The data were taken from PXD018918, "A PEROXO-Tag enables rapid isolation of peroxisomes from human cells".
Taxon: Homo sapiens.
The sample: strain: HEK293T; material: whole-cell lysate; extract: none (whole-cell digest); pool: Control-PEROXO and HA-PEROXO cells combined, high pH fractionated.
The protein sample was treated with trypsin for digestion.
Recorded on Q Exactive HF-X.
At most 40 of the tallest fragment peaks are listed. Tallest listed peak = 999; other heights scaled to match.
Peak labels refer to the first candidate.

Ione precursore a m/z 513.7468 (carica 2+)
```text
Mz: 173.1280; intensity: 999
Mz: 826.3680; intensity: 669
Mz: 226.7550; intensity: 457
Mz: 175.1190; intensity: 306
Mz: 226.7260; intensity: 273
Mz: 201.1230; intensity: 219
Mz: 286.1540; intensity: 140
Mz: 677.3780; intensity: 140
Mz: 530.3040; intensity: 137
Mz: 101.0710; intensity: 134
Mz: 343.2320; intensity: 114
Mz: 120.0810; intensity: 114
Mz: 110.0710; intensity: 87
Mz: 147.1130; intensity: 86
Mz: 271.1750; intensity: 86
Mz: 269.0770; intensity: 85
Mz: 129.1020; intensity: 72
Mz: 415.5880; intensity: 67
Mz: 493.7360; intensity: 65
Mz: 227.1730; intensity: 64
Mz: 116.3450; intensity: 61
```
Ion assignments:
175.12	y1 +R
530.30	y4 +QNL
677.38	y5 +F
826.37	y6 +C(mmts)
201.12	b2 +TV
271.18	y2-17
173.13	a2
101.07	imm. Q
120.08	imm. F
Match: TVC(mmts)FQNLR (very high, 98%)
PTMs: methylthio (MMTS) blocking on C3; Molecular formula: C43H71N13O12S2; Cleavages seen: 4 of 7; Protein's organism: Homo sapiens; Neutral mass: 1025.479 Da; Residues whose order the peaks leave open: T1-V2, Q5-L7